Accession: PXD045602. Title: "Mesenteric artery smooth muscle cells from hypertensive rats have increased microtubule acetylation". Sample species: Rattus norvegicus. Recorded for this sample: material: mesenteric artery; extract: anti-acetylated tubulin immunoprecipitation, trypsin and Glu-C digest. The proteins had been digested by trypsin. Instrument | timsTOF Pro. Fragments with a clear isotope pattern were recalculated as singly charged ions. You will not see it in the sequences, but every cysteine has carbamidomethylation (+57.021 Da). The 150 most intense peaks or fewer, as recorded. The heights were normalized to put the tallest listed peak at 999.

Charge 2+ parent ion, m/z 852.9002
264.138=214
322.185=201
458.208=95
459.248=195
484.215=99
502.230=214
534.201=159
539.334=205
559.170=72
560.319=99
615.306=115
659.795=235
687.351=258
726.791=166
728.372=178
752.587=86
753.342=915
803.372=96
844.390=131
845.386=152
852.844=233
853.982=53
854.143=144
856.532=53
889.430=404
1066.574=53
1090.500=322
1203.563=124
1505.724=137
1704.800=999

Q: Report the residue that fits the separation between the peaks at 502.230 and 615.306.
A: A difference of 113.076 is observed; it matches leucine or isoleucine (L/I), residue mass 113.084.

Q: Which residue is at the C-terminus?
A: R, that is, arginine.

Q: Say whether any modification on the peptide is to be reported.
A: No, none.

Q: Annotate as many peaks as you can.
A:
322.185	y2 +FR
459.248	y3 +H
687.351	y5 +VE
1090.500	y9
1203.563	y10 +I
659.795	y11²⁺ +D
803.372	y13²⁺ +TW
502.230	b4
615.306	b5 +I
484.215	b4-H2O
844.390	parent-NH3²⁺

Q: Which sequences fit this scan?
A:
#1 VTWDISDSNVEHFR, very high

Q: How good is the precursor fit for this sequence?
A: Calculated m/z 852.9025 implies an error of -2.6 ppm.

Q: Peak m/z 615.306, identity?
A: The ion b5 gives the peak at m/z 615.306; it corresponds to the first 5 residues (VTWDI), charge 1+.

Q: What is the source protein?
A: Collagen alpha-1(XIV) chain (Col14a1, A6HRH1), residues 754 to 767.

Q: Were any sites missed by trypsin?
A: Zero missed sites.